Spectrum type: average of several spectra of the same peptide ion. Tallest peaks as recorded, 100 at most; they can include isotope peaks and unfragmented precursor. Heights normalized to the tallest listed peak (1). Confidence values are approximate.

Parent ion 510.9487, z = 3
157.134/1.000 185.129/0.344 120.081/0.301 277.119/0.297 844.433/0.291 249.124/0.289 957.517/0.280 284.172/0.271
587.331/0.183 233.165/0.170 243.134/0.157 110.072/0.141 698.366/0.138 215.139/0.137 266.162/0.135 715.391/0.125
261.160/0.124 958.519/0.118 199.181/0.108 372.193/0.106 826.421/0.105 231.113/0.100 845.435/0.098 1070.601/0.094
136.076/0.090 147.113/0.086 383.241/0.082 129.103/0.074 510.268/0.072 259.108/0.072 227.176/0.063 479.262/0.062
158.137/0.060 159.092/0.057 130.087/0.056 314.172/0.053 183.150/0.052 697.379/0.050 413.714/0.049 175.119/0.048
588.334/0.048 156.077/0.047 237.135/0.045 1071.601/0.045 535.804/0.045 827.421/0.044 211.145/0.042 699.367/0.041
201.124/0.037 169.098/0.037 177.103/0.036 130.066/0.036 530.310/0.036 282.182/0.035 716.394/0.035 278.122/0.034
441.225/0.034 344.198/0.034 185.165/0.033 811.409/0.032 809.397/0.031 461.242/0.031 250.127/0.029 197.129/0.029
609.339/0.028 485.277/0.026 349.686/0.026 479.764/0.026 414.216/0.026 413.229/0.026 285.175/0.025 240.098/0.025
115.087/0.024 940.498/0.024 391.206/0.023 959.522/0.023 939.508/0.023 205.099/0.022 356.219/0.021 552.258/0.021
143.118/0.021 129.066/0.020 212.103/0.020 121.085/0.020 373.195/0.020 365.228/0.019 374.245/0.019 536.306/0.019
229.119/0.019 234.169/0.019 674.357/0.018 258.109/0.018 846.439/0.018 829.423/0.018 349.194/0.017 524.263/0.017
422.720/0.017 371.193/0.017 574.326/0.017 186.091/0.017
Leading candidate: ALEFLLEQGFVHK (confidence 0.99)
Bonds covered: 11 of 12
Explained peaks:
ion	m/z
immonium H	110.072
immonium F	120.081
immonium F 13C	121.085
y1-H2O	129.103
y1-NH3	130.087
y1	147.113
a2	157.134
a2 13C	158.137
int(GF-CO)	177.103
b2	185.129
int(QG)	186.091
int(LL-CO)	199.181
int(GF)	205.099
int(LE-CO)	215.139
int(LL)	227.176
int(FL-CO)	233.165
int(FL-CO) 13C	234.169
int(VH)	237.135
int(EQ-H2O)	240.098
int(LE)	243.134
int(EF-CO)	249.124
int(EF-CO) 13C	250.127
int(EQ)	258.109
int(EF-H2O)	259.108
int(FL)	261.160
y2-H2O	266.162
int(EF)	277.119
int(EF) 13C	278.122
y2	284.172
y2 13C	285.175
b3	314.172
y6-NH3++	349.686
int(LLE)	356.219
y3-H2O	365.228
int(LEQ)	371.193
int(FLL)	374.245
y3	383.241
y7-H2O++	413.714
y7-H2O++ 13C	414.216
y7++	422.720
int(GFVH)	441.225
b4	461.242
y8++	479.262
y8++ 13C	479.764
y4	530.310
y9++	535.804
y9++ 13C	536.306
b5	574.326
y5	587.331
y5 13C	588.334
y10++	609.339
y6-NH3	698.366
y6-NH3 13C	699.367
y6	715.391
y6 13C	716.394
y7-H2O	826.421
y7-H2O 13C	827.421
y7	844.433
y7 13C	845.435
y7 13C2	846.439
y8-H2O	939.508
y8-NH3	940.498
y8	957.517
y8 13C	958.519
y8 13C2	959.522
y9	1070.601
y9 13C	1071.601

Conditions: Organism of origin: Escherichia coli. Frag. method: HCD.